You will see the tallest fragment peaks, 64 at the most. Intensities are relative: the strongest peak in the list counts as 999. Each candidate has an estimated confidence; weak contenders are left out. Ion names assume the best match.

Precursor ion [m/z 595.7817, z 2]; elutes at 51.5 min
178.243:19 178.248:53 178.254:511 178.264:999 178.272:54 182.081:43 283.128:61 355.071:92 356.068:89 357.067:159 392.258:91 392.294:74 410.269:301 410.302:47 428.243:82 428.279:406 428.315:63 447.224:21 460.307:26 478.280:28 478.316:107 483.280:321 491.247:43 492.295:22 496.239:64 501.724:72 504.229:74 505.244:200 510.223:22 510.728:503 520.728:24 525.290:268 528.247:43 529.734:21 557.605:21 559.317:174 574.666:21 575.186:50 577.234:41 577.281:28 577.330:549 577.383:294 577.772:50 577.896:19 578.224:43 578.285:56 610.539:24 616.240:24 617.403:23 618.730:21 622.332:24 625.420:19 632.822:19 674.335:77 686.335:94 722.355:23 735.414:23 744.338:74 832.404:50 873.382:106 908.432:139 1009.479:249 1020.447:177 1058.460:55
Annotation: 182.081: y1 +Y, 283.128: y2 +T, 616.240: y4 +M(ox)W, 744.338: y5 +K, 873.382: y6 +E, 1020.447: y7 +F, 510.728: y7++, 447.224: b4, 722.355: b6 +KM(ox), 908.432: b7 +W, 1009.479: b8 +T, 505.244: b8++, 501.724: y7-H2O++, 496.239: b8-H2O++
Peptide: AVFEKM(ox)WTY
Confidence: 99%
Next best: none in contention
PTMs: oxidation on M6 | Monoisotopic mass: 1189.5478 Da | Cleavages seen: 7 of 8 | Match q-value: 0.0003 | Protein's organism: Homo sapiens | Order not shown by the fragments: A1-V2

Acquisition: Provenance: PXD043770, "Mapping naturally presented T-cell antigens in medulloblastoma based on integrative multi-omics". The sample is from Homo sapiens. Conditions of this sample: material: brain tumor tissue; clinical group: medulloblastoma; extract: HLA class I immunoprecipitation (W6/32). The analysis was done without digesting the sample with a protease. Mass spectrometer Orbitrap Fusion Lumos, fragmentation CID.